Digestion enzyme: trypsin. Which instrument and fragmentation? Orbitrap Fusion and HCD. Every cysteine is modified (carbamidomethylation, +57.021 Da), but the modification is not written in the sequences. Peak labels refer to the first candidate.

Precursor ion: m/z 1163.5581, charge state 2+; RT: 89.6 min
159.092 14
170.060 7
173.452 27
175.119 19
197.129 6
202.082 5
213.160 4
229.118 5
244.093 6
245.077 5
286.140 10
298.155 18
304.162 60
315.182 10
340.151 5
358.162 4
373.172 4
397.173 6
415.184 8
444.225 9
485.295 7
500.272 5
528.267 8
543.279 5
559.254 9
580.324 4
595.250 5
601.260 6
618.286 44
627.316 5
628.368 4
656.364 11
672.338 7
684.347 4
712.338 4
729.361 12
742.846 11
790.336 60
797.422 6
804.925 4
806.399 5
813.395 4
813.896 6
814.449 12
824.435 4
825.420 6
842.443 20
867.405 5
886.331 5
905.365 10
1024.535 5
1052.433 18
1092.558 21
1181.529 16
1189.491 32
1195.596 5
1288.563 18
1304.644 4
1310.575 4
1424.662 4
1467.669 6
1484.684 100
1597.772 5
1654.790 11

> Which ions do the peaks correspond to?
- 1484.684: y13
- 790.336: y7
- 304.162: y2
- 618.286: y5
- 1189.491: y10
- 842.443: b7
- 175.119: y1
- 1052.433: y9
- 298.155: b2-NH3
- 1288.563: y11
- 159.092: immonium W
- 814.449: a7
- 729.361: b6
- 1654.790: y15
- 742.846: y13^2
- 905.365: y8
- 286.140: internal DLG
- 315.182: b2
- 559.254: b4
- 444.225: b3
- 415.184: internal EDLG
- 672.338: b5
- 244.093: internal DQ
- 601.260: y5-NH3
- 825.420: b7-NH3
- 197.129: internal PV
- 1467.669: y13-NH3
- 595.250: y10^2
- 340.151: internal EDL-H2O
- 1597.772: y14
- 245.077: internal ED
- 229.118: internal DL
- 580.324: internal PVVHF
- 373.172: internal KED
- 712.338: b6-NH3
- 824.435: b7-H2O
- 358.162: internal EDL

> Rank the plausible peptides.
{"WKEDLGIPVVHFDGDQADER": 0.99}

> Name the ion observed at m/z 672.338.
What appears at m/z 672.338 is b5, namely the first 5 residues (WKEDL), charge 1+.

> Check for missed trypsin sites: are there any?
Missed cleavage count: 1; located after K2.

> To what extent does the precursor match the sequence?
m/z (calc) = 1163.5586; error = -0.4 ppm.